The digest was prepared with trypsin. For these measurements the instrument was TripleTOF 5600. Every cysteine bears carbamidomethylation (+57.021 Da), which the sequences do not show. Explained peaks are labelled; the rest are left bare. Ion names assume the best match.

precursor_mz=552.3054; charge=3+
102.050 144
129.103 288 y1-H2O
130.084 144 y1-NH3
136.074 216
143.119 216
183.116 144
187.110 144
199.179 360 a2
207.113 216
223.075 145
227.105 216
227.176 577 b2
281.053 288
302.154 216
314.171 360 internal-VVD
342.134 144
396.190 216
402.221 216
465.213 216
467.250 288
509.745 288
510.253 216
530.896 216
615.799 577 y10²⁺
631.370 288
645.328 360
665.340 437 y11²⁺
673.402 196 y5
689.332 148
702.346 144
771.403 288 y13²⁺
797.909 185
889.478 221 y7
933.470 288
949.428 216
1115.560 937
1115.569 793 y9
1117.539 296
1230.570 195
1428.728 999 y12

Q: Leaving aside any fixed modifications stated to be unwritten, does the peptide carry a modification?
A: No, none to report.

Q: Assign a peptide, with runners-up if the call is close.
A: LLVVDPETDERLQK (very high, 99%)

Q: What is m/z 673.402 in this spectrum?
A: The signal at m/z 673.402 is annotated y5: the last 5 residues (ERLQK), charge 1+.

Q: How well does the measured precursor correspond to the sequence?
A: That is an error of +0.4 ppm, since the calculated m/z is 552.3052.